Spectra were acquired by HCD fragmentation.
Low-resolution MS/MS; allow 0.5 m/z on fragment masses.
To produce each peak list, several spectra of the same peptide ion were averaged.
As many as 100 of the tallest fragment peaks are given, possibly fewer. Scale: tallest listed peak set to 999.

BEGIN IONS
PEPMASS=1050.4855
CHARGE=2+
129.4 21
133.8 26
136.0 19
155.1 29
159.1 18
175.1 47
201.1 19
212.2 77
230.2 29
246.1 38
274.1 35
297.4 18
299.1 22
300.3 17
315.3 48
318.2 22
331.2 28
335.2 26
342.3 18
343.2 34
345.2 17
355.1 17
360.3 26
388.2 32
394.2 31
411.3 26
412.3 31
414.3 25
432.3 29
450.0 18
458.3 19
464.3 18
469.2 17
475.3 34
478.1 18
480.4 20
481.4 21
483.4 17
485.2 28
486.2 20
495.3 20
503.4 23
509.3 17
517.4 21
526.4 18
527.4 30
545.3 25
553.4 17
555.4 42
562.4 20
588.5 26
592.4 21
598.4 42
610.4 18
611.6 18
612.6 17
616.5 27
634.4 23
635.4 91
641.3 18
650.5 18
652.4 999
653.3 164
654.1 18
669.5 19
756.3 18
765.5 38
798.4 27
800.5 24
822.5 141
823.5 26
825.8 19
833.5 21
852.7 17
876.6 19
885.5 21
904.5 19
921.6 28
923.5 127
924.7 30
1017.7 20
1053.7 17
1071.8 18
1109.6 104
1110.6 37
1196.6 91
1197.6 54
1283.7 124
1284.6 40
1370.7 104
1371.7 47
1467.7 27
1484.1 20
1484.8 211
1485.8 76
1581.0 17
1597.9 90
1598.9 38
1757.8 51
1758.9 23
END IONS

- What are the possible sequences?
  ATGLC(cam)INSSSWTGIPGYC(cam)R
Reliability: firm, 99%

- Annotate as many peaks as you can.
  175.1 = y1 +R; 335.2 = y2 +C(cam); 652.4 = y5 +PGY; 765.5 = y6 +I; 822.5 = y7 +G; 923.5 = y8 +T; 1109.6 = y9 +W; 1196.6 = y10 +S; 1283.7 = y11 +S; 1370.7 = y12 +S; 1484.8 = y13 +N; 1597.9 = y14 +I; 1757.8 = y15 +C(cam); 230.2 = b3 +ATG; 343.2 = b4 +L; 503.4 = b5 +C(cam); 616.5 = b6 +I; 904.5 = b9 +NSS; 318.2 = y2-NH3; 481.4 = y3-NH3; 634.4 = y5-H2O; 635.4 = y5-NH3; 1467.7 = y13-NH3; 155.1 = b2-H2O; 212.2 = b3-H2O; 485.2 = b5-H2O; 598.4 = b6-H2O; 800.5 = b8-NH3; 315.3 = a4; 475.3 = a5; 588.5 = a6; 159.1 = immonium W; 653.3 = y5 iso1; 823.5 = y7 iso1; 924.7 = y8 iso1; 1110.6 = y9 iso1; 1197.6 = y10 iso1; 1284.6 = y11 iso1; 1371.7 = y12 iso1; 1485.8 = y13 iso1; 1598.9 = y14 iso1; 1758.9 = y15 iso1

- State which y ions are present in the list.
  y1, y2, y5, y6, y7, y8, y9, y10, y11, y12, y13, y14 and y15.

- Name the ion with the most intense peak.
  The peak at m/z 652.4 comes from y5, that is, the last 5 residues (PGYCR), charge 1+.

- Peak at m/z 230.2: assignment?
  At m/z 230.2: b3, corresponding to the first 3 residues (ATG), charge 1+.